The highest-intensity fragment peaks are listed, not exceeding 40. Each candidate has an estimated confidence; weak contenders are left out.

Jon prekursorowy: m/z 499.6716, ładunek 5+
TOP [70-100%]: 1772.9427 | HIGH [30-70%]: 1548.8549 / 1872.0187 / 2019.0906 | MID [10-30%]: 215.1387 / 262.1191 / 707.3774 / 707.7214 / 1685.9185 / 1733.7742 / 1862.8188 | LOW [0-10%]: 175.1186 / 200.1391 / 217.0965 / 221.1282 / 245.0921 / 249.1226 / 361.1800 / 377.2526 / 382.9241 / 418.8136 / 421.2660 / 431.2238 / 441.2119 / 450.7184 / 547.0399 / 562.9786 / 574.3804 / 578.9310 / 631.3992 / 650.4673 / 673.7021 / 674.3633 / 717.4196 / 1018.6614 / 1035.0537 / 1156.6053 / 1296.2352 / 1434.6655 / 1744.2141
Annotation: y1 175.1186 | int(LT) 215.1387 | int(TF-CO) 221.1282 | b2-NH3 245.0921 | int(TF) 249.1226 | b2 262.1191 | y9^3+ 382.9241 | y10^3+ 421.2660 | y10^2+ 631.3992 | y17^3+ 673.7021 | y18^3+ 707.3774 | y12^2+ 717.4196 | y8 1018.6614 | y13 1548.8549 | y14 1685.9185 | y15 1772.9427 | y16 1872.0187 | y17 2019.0906
Peptide candidates: {"FNLTFVSHDGDDKKRPVIIHR": "near certain, 99%"}
Modifications: none
Monoisotopic mass: 2493.3241 Da
Mass error: -1.0 ppm
Order not shown by the fragments: F1-N2, G10-D11, K14-H20

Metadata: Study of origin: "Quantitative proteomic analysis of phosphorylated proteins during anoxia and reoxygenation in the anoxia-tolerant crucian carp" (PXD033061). The sample is from Carassius carassius. The sample: material: brain; extract: phosphopeptides (TiO2 enrichment). Proteolytic enzyme: trypsin. Recorded on Q Exactive.